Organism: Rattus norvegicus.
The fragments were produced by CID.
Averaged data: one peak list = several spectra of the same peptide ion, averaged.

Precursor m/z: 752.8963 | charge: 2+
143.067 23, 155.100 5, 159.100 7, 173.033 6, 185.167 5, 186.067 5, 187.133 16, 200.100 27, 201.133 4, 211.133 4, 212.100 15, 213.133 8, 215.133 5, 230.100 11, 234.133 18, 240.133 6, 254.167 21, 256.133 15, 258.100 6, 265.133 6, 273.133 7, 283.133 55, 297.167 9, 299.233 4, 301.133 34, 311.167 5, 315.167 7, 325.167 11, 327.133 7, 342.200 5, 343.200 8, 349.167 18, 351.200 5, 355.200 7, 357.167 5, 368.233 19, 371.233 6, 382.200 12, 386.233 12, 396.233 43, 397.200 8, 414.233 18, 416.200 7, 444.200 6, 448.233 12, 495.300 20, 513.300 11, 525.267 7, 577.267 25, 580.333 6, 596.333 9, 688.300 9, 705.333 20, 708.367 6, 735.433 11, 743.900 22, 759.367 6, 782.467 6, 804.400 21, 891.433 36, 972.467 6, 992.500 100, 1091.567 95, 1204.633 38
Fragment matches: 349.167 = y3 | 448.233 = y4 | 577.267 = y5 | 705.333 = y6 | 804.400 = y7 | 891.433 = y8 | 992.500 = y9 | 1091.567 = y10 | 1204.633 = y11 | 200.100 = b3 | 414.233 = b5 | 513.300 = b6 | 688.300 = y6-17 | 708.367 = y14-18^2 | 283.133 = b4-18 | 495.300 = b6-18 | 596.333 = b7-18 | 386.233 = a5 | 743.900 = p-18^2 | 215.133 = int TI | 315.167 = int SVQ | 357.167 = int VQE | 444.200 = int SVQE
Sequences that fit:
* AAGTIVTSVQEVDSK [secure]
Share of listed intensity explained: 58% | Order not shown by the fragments: A1-G3, D13-K15